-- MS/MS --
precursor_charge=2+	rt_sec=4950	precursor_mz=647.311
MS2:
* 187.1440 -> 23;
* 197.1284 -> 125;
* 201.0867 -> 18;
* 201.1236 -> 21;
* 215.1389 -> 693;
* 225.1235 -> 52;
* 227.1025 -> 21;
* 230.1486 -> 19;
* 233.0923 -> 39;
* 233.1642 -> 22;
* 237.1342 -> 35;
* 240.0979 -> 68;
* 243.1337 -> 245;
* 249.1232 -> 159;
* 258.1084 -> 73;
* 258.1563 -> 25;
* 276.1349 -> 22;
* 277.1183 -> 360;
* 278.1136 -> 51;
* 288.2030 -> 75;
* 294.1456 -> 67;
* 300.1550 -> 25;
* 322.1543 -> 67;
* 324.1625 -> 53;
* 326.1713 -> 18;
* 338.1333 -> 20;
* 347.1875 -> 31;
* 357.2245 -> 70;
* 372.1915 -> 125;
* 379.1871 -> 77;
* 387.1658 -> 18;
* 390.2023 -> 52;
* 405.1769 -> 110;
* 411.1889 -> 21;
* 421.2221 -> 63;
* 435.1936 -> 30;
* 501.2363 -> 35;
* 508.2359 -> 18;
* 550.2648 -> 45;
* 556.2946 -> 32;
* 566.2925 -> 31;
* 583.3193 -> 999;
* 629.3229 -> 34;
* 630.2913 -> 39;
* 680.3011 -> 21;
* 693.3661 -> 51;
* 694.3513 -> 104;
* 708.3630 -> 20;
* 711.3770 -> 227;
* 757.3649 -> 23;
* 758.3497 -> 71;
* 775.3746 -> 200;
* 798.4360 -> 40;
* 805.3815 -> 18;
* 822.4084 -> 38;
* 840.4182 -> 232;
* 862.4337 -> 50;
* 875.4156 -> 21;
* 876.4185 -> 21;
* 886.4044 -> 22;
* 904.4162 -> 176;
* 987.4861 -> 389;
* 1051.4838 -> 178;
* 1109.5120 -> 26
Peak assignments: 322.1543 -> y2+ +M(+15.99)R; 421.2221 -> y3+ +V; 550.2648 -> y4+ +E; 324.1625 -> y5++ +P; 775.3746 -> y6+ +Q; 904.4162 -> y7+ +E; 1051.4838 -> y8+ +F; 243.1337 -> b2+ +EI; 390.2023 -> b3+ +F; 258.1563 -> y2-CH4SO+; 357.2245 -> y3-CH4SO+; 583.3193 -> y5-CH4SO+; 630.2913 -> y5-NH3+; 711.3770 -> y6-CH4SO+; 757.3649 -> y6-H2O+; 758.3497 -> y6-NH3+; 379.1871 -> y6-H2O++; 840.4182 -> y7-CH4SO+; 886.4044 -> y7-H2O+; 987.4861 -> y8-CH4SO+; 225.1235 -> b2-H2O+; 372.1915 -> b3-H2O+; 501.2363 -> b4-H2O+; 215.1389 -> a2+; 326.1713 -> PEV internal; 387.1658 -> FEQ-H2O internal; 405.1769 -> FEQ internal
Assignment: EIFEQPEVM(+15.99)R
Chance of being right: 0.99
Share of listed intensity explained: 70% | From protein: Glutamine--fructose-6-phosphate aminotransferase [isomerizing] (glmS, Q8KG38) | Protein positions: 261-270 | Residues whose order the peaks leave open: E1-I2, M9-R10

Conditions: Source species: Chlorobaculum tepidum TLS. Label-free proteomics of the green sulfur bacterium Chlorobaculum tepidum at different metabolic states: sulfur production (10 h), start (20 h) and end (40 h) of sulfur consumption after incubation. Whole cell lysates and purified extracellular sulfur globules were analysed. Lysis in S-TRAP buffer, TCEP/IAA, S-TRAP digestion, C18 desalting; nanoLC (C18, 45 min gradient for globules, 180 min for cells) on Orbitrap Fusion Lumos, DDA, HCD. Sample conditions: material: whole cell lysate; time: 20 hours post incubation. The digestion used trypsin. Ion dissociation was performed by HCD.